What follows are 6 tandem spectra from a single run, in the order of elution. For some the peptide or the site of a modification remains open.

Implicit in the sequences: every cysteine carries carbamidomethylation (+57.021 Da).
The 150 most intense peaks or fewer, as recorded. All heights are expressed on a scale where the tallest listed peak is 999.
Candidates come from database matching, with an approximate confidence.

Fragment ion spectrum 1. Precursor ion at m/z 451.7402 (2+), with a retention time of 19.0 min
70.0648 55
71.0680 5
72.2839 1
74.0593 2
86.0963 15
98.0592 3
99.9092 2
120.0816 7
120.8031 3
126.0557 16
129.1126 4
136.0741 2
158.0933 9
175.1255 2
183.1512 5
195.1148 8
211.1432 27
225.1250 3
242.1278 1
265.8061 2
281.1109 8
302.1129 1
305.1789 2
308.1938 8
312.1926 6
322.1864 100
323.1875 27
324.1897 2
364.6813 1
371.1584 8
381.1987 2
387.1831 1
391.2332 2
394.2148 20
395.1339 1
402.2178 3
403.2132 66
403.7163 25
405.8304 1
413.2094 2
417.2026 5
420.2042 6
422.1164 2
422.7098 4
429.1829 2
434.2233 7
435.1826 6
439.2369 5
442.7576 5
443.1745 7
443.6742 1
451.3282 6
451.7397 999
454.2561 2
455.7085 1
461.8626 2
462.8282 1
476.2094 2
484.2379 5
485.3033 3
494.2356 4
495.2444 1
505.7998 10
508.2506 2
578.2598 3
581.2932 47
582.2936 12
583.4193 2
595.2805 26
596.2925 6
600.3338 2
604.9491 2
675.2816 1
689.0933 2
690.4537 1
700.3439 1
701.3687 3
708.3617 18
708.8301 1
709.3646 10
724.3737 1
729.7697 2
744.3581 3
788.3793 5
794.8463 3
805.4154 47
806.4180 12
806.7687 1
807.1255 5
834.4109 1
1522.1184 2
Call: PPLTGDFR (prob. 98%)
Annotated peaks:
| m/z | ion |
|---|---|
| 322.1864 | y2 |
| 494.2356 | y4 |
| 595.2805 | y5 |
| 708.3617 | y6 |
| 805.4154 | y7 |
| 403.2132 | y7++ |
| 195.1148 | b2 |
| 308.1938 | b3 |
| 581.2932 | b6 |
| 158.0933 | y1-NH3 |
| 578.2598 | y5-NH3 |
| 788.3793 | y7-NH3 |
| 394.2148 | y7-H2O++ |
| 391.2332 | b4-H2O |
| 451.7397 | p++ |
| 211.1432 | int(PL) |
| 312.1926 | int(PLT) |
| 387.1831 | int(LTGD) |
| 484.2379 | int(PLTGD) |
| 70.0648 | Imm-P |
| 74.0593 | Imm-T |
| 86.0963 | Imm-L/I |
| 120.0816 | Imm-F |
| 129.1126 | Imm-R |
| 71.0680 | Imm-P isotope |
| 323.1875 | y2 isotope |
| 324.1897 | y2 2nd isotope |
| 403.7163 | y7++ isotope |
| 582.2936 | b6 isotope |
| 709.3646 | y6 isotope |
| 806.4180 | y7 isotope |

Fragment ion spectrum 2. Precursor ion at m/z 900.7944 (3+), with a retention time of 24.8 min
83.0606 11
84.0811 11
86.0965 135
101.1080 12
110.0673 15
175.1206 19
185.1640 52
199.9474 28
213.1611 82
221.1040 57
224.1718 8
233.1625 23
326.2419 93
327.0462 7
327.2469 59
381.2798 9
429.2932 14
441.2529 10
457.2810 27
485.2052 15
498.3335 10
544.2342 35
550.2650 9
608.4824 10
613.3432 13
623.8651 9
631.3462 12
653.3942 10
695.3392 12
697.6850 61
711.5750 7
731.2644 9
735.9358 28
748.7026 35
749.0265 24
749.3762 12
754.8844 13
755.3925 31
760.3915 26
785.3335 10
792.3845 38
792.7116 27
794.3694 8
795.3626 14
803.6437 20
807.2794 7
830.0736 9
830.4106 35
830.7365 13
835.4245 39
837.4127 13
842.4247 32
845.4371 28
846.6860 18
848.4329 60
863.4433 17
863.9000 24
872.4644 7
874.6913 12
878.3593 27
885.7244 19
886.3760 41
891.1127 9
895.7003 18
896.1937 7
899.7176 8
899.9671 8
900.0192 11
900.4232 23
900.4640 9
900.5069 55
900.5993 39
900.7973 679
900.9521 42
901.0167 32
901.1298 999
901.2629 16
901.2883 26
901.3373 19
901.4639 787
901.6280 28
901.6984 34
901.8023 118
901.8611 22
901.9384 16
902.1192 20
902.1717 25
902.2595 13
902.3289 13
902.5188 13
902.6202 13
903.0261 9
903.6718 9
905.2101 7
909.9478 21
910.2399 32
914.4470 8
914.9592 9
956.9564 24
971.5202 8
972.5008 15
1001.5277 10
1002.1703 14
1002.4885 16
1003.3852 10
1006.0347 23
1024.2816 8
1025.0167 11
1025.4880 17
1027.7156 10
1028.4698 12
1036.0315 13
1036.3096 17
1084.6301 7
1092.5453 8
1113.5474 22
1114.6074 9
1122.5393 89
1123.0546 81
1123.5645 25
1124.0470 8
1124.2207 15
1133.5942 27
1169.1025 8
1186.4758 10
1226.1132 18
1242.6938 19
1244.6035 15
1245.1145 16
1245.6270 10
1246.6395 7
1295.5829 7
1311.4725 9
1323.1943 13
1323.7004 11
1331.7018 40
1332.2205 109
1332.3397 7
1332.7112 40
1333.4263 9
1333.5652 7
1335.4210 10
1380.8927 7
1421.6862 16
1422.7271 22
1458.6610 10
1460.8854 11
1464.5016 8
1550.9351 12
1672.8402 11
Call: IVLMPVHTDADIDKIQLEIQAGSR with a calcium ion in place of two protons (+37.947 Da) (unlocalised) (prob. 90%)
Annotated peaks:
| m/z | ion |
|---|---|
| 175.1206 | y1 |
| 631.3462 | y6 |
| 760.3915 | y7 |
| 1001.5277 | y9 |
| 1114.6074 | y10 |
| 1242.6938 | y11 |
| 754.8844 | y13++ |
| 1122.5393 | y20++ |
| 1244.6035 | y22++ |
| 830.0736 | y22+++ |
| 213.1611 | b2 |
| 326.2419 | b3 |
| 457.2810 | b4 |
| 653.3942 | b6 |
| 1458.6610 | b13 |
| 914.4470 | b16++ |
| 613.3432 | y6-H2O |
| 1113.5474 | y20-H2O++ |
| 185.1640 | a2 |
| 441.2529 | int(VLMP) |
| 84.0811 | Imm-K-NH3 |
| 86.0965 | Imm-L/I |
| 101.1080 | Imm-K |
| 1245.1145 | y22++ isotope |
| 1245.6270 | y22++ 2nd isotope |

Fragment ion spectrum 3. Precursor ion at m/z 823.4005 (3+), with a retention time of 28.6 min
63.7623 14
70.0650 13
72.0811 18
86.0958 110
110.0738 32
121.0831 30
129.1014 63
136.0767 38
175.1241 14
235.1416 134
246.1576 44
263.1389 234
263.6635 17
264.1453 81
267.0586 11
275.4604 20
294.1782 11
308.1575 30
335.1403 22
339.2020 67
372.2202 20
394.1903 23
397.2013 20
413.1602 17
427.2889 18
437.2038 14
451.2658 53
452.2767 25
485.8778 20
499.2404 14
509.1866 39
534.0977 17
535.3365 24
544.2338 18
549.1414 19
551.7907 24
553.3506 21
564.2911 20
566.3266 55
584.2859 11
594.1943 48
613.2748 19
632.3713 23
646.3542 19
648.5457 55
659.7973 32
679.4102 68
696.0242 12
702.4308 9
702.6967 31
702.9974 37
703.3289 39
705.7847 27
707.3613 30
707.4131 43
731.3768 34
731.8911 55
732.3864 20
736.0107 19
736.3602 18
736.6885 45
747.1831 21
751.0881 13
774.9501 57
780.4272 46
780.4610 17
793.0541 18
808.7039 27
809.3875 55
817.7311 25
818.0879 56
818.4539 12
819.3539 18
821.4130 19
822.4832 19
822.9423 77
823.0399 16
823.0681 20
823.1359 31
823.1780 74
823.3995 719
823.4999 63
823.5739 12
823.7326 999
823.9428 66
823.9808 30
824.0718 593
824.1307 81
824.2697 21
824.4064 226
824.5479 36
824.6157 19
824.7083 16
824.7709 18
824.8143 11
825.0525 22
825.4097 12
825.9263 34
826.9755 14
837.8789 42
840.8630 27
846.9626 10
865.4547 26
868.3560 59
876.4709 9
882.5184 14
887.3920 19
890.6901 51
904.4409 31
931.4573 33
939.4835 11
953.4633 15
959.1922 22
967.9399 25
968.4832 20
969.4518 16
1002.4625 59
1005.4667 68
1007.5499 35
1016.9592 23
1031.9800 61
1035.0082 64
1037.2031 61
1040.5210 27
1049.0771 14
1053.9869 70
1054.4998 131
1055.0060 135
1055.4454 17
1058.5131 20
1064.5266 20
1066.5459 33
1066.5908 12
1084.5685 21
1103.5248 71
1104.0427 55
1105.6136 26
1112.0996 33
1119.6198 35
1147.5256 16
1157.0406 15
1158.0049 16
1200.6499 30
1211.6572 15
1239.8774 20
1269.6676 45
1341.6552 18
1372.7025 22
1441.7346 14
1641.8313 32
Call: YVVPSCLGLPLEYGSYTTALAR with a calcium ion in place of two protons (+37.947 Da) (unlocalised) (prob. 40%)
Annotated peaks:
| m/z | ion |
|---|---|
| 246.1576 | y2 |
| 632.3713 | y6 |
| 939.4835 | y9 |
| 1005.4667 | y18++ |
| 1053.9869 | y19++ |
| 702.9974 | y19+++ |
| 1103.5248 | y20++ |
| 263.1389 | b2 |
| 865.4547 | y8-NH3 |
| 235.1416 | a2 |
| 817.7311 | p-NH3+++ |
| 823.3995 | p+++ |
| 437.2038 | int(YTTA) |
| 70.0650 | Imm-P |
| 72.0811 | Imm-V |
| 86.0958 | Imm-L/I |
| 136.0767 | Imm-Y |
| 264.1453 | b2 isotope |
| 703.3289 | y19+++ isotope |
| 823.7326 | p+++ isotope |
| 824.0718 | p+++ 2nd isotope |
| 824.4064 | p+++ 3rd isotope |

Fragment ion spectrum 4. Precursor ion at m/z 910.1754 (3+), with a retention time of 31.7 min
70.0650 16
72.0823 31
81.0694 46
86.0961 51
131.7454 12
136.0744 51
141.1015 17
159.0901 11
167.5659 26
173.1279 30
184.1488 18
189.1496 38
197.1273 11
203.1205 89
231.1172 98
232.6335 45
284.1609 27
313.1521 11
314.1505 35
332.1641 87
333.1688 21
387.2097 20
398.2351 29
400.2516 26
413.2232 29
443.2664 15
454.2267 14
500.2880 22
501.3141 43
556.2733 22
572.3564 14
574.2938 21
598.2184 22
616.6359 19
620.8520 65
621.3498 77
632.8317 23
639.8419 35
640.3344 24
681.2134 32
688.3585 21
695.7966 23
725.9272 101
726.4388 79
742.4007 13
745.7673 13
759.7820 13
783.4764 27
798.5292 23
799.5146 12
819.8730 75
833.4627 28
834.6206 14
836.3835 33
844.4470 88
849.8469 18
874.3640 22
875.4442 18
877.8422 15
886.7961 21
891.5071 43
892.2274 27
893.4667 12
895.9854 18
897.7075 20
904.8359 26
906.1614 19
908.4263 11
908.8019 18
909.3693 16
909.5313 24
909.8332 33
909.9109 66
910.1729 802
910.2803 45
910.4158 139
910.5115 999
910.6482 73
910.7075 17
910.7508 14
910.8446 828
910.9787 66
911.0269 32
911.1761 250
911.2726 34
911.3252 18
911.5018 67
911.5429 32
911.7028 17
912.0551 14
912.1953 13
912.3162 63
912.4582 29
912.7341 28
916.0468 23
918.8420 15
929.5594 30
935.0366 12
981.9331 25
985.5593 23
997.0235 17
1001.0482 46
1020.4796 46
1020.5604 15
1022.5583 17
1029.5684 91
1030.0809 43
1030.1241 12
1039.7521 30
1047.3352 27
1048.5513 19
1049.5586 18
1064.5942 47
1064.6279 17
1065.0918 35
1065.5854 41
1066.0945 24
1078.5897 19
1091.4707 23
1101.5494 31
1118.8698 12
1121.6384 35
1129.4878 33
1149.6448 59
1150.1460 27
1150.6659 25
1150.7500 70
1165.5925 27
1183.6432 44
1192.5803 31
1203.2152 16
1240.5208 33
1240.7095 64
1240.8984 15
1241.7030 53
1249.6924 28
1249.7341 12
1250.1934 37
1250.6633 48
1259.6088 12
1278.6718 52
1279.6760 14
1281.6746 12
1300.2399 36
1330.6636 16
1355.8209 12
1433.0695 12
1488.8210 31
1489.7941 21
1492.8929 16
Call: unassigned

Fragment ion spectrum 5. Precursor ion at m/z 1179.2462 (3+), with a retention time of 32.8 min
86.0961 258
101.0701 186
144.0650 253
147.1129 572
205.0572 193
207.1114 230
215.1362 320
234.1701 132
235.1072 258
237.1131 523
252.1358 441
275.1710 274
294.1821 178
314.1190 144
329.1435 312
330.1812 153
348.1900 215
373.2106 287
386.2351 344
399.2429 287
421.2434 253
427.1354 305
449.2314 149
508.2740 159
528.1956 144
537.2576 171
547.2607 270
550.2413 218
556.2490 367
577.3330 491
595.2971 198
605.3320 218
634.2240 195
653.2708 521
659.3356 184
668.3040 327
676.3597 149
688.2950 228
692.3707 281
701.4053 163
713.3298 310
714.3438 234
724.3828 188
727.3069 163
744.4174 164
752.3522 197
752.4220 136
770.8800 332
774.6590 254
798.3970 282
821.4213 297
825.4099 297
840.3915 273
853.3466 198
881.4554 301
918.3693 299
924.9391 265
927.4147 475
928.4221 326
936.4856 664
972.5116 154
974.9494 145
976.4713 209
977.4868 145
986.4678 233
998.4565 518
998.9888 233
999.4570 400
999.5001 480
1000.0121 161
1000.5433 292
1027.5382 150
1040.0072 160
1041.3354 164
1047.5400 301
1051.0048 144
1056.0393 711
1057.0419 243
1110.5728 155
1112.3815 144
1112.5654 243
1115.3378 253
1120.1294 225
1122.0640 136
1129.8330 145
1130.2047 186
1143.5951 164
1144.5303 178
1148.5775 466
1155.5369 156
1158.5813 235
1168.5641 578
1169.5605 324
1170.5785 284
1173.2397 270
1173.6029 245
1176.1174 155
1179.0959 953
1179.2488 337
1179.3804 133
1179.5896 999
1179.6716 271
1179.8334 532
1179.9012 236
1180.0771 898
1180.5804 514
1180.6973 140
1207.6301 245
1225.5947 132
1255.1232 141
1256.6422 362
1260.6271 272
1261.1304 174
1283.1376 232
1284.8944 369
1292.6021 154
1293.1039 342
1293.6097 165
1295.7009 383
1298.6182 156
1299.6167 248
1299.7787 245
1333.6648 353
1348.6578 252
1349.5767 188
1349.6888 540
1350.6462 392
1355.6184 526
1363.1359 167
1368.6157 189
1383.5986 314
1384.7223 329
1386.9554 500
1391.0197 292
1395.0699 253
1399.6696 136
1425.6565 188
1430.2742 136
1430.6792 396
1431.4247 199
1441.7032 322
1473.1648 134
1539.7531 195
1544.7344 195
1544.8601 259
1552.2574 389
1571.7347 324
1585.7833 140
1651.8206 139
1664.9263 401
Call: AYLTNLYLSADSEKVQEAIQEGIASATMFDGAK selected as M+1 (prob. 55%); alternatively AYLTNLYLSADSEKVQ[Deamidated]EAIQEGIASATMFDGAK (prob. 20%); alternatively AYLTN[Deamidated]LYLSADSEKVQEAIQEGIASATMFDGAK (prob. 10%)
Annotated peaks for the leading candidate:
| m/z | ion |
|---|---|
| 147.1129 | y1 |
| 275.1710 | y3 |
| 537.2576 | y5 |
| 668.3040 | y6 |
| 840.3915 | y8 |
| 927.4147 | y9 |
| 998.4565 | y10 |
| 1168.5641 | y12 |
| 1425.6565 | y14 |
| 713.3298 | y14++ |
| 1047.5400 | y20++ |
| 1348.6578 | y26++ |
| 235.1072 | b2 |
| 348.1900 | b3 |
| 449.2314 | b4 |
| 676.3597 | b6 |
| 1110.5728 | b10 |
| 1225.5947 | b11 |
| 1441.7032 | b13 |
| 547.2607 | y11-H2O++ |
| 924.9391 | y18-H2O++ |
| 1585.7833 | y30-NH3++ |
| 330.1812 | b3-H2O |
| 659.3356 | b6-NH3 |
| 821.4213 | b7-H2O |
| 1651.8206 | b15-NH3 |
| 1260.6271 | b23-NH3++ |
| 207.1114 | a2 |
| 421.2434 | a4 |
| 1173.2397 | p-NH3+++ |
| 329.1435 | int(QEA) |
| 86.0961 | Imm-L/I |
| 101.0701 | Imm-Q |
| 928.4221 | y9 isotope |
| 999.4570 | y10 isotope |
| 1169.5605 | y12 isotope |
| 1261.1304 | b23-NH3++ isotope |

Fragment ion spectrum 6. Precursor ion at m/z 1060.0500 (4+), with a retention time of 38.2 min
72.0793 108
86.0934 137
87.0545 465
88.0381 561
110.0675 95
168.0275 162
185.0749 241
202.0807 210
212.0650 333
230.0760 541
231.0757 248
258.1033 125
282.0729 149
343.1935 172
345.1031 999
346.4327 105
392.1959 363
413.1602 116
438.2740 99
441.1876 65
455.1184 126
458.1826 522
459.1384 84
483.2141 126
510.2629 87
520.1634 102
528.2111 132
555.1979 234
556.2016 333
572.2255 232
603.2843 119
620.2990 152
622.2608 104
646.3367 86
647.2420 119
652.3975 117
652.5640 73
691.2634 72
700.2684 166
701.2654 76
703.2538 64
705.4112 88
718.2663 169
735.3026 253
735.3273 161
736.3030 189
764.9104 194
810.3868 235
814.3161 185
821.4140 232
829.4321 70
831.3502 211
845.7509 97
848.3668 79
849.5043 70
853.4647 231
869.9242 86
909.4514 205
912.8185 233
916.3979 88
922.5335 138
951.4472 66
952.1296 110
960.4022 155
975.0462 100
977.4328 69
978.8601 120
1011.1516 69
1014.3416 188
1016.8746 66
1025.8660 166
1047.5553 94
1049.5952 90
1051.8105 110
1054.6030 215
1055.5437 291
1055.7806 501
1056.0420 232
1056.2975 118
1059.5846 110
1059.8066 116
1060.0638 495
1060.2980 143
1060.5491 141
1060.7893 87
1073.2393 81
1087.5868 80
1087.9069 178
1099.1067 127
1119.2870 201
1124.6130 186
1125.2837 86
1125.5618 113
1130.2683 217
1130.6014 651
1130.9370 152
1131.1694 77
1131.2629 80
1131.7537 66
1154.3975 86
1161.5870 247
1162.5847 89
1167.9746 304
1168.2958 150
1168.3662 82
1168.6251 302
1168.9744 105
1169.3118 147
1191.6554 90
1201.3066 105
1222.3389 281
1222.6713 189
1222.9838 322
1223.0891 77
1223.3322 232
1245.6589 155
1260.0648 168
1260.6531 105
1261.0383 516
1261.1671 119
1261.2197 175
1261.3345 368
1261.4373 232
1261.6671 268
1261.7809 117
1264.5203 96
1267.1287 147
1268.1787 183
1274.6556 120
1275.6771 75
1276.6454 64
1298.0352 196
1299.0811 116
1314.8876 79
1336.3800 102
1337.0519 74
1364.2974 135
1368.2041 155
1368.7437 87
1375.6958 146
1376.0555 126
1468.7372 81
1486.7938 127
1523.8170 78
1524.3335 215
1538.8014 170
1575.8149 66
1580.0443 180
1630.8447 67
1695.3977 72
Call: NDDLNYIQTLLTVSLTLHLLQADEHTLPIAADLMTSSR selected as M+1 (prob. 45%); alternatively NDDLNYIQ[Deamidated]TLLTVSLTLHLLQADEHTLPIAADLMTSSR (prob. 5%); alternatively NDDLNYIQTLLTVSLTLHLLQ[Deamidated]ADEHTLPIAADLMTSSR (prob. 5%)
Annotated peaks for the leading candidate:
| m/z | ion |
|---|---|
| 951.4472 | y9 |
| 1161.5870 | y11 |
| 1274.6556 | y12 |
| 1375.6958 | y13 |
| 821.4140 | y15++ |
| 1267.1287 | y23++ |
| 1523.8170 | y28++ |
| 1630.8447 | y30++ |
| 1087.5868 | y30+++ |
| 1130.2683 | y31+++ |
| 1167.9746 | y32+++ |
| 1222.3389 | y33+++ |
| 1298.0352 | y35+++ |
| 1336.3800 | y36+++ |
| 230.0760 | b2 |
| 345.1031 | b3 |
| 458.1826 | b4 |
| 572.2255 | b5 |
| 735.3026 | b6 |
| 848.3668 | b7 |
| 1025.8660 | b27+++ |
| 869.9242 | y16-H2O++ |
| 212.0650 | b2-H2O |
| 555.1979 | b5-NH3 |
| 718.2663 | b6-NH3 |
| 831.3502 | b7-NH3 |
| 87.0545 | a1 |
| 202.0807 | a2 |
| 1055.5437 | p-NH3++++ |
| 343.1935 | int(IQT) |
| 72.0793 | Imm-V |
| 86.0934 | Imm-L/I |
| 88.0381 | Imm-D |
| 556.2016 | b5-NH3 isotope |
| 736.3030 | b6 isotope |
| 1130.6014 | y31+++ isotope |
| 1130.9370 | y31+++ 2nd isotope |
| 1131.2629 | y31+++ 3rd isotope |
| 1162.5847 | y11 isotope |
| 1222.6713 | y33+++ isotope |

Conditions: Proteolytic enzyme: trypsin. Precursor fragmentation: CID.